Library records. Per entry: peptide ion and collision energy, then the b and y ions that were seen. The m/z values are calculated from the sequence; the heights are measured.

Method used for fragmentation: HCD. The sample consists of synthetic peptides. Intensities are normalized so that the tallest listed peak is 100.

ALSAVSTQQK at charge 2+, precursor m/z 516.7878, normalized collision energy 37
    moz: 147.113; i: 8; assignment: y1
    moz: 185.128; i: 76; assignment: b2
    moz: 272.160; i: 21; assignment: b3
    moz: 275.171; i: 27; assignment: y2
    moz: 296.158; i: 1; assignment: y5++
    moz: 343.198; i: 5; assignment: b4
    moz: 345.693; i: 2; assignment: y6++
    moz: 381.211; i: 1; assignment: y7++
    moz: 403.230; i: 14; assignment: y3
    moz: 504.278; i: 33; assignment: y4
    moz: 591.310; i: 100; assignment: y5
    moz: 690.378; i: 50; assignment: y6
    moz: 761.415; i: 22; assignment: y7
    moz: 848.447; i: 62; assignment: y8
    moz: 961.531; i: 1; assignment: y9

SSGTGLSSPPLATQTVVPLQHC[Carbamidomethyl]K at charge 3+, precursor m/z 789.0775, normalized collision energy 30
    moz: 147.113; i: 2; assignment: y1
    moz: 175.071; i: 9; assignment: b2
    moz: 232.093; i: 3; assignment: b3
    moz: 307.143; i: 11; assignment: y2
    moz: 333.140; i: 8; assignment: b4
    moz: 390.162; i: 6; assignment: b5
    moz: 391.703; i: 13; assignment: y6++
    moz: 441.237; i: 3; assignment: y7++
    moz: 444.202; i: 19; assignment: y3
    moz: 490.771; i: 1; assignment: y8++
    moz: 503.246; i: 11; assignment: b6
    moz: 541.295; i: 1; assignment: y9++
    moz: 572.261; i: 12; assignment: y4
    moz: 590.278; i: 2; assignment: b7
    moz: 655.848; i: 1; assignment: y11++
    moz: 677.310; i: 4; assignment: b8
    moz: 685.345; i: 4; assignment: y5
    moz: 691.366; i: 7; assignment: y12++
    moz: 774.363; i: 1; assignment: b9
    moz: 782.398; i: 88; assignment: y6
    moz: 796.435; i: 6; assignment: y14++
    moz: 844.961; i: 100; assignment: y15++
    moz: 881.466; i: 28; assignment: y7
    moz: 888.477; i: 9; assignment: y16++
    moz: 931.993; i: 9; assignment: y17++
    moz: 980.535; i: 11; assignment: y8
    moz: 984.500; i: 2; assignment: b11
    moz: 988.535; i: 2; assignment: y18++
    moz: 1017.046; i: 4; assignment: y19++
    moz: 1055.537; i: 2; assignment: b12
    moz: 1081.582; i: 15; assignment: y9
    moz: 1156.584; i: 1; assignment: b13
    moz: 1209.641; i: 4; assignment: y10
    moz: 1310.688; i: 8; assignment: y11
    moz: 1381.726; i: 4; assignment: y12
    moz: 1494.810; i: 1; assignment: y13
    moz: 1591.862; i: 4; assignment: y14
    moz: 1688.915; i: 1; assignment: y15

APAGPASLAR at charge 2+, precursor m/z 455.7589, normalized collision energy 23
    moz: 169.097; i: 21; assignment: b2
    moz: 175.119; i: 2; assignment: y1
    moz: 240.134; i: 11; assignment: b3
    moz: 246.156; i: 1; assignment: y2
    moz: 297.156; i: 14; assignment: b4
    moz: 307.685; i: 8; assignment: y6++
    moz: 336.195; i: 2; assignment: y7++
    moz: 359.240; i: 2; assignment: y3
    moz: 371.714; i: 4; assignment: y8++
    moz: 394.208; i: 1; assignment: b5
    moz: 420.240; i: 100; assignment: y9++
    moz: 446.272; i: 4; assignment: y4
    moz: 465.246; i: 1; assignment: b6
    moz: 517.309; i: 2; assignment: y5
    moz: 552.278; i: 1; assignment: b7
    moz: 614.362; i: 25; assignment: y6
    moz: 665.362; i: 1; assignment: b8
    moz: 671.383; i: 32; assignment: y7
    moz: 736.399; i: 1; assignment: b9
    moz: 742.421; i: 43; assignment: y8
    moz: 839.473; i: 3; assignment: y9

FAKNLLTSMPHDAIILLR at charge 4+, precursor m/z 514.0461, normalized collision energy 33
    moz: 175.119; i: 27; assignment: y1
    moz: 219.113; i: 7; assignment: b2
    moz: 287.671; i: 2; assignment: b5++
    moz: 288.203; i: 11; assignment: y2
    moz: 347.208; i: 2; assignment: b3
    moz: 401.287; i: 24; assignment: y3
    moz: 456.255; i: 3; assignment: y12+++
    moz: 461.251; i: 15; assignment: b4
    moz: 475.793; i: 62; assignment: y8++
    moz: 514.371; i: 78; assignment: y4
    moz: 524.319; i: 100; assignment: y9++
    moz: 574.335; i: 56; assignment: b5
    moz: 589.839; i: 12; assignment: y10++
    moz: 612.357; i: 2; assignment: y16+++
    moz: 627.455; i: 16; assignment: y5
    moz: 633.355; i: 11; assignment: y11++
    moz: 683.879; i: 45; assignment: y12++
    moz: 687.419; i: 14; assignment: b6
    moz: 698.492; i: 31; assignment: y6
    moz: 813.519; i: 54; assignment: y7
    moz: 950.578; i: 23; assignment: y8
    moz: 1047.631; i: 44; assignment: y9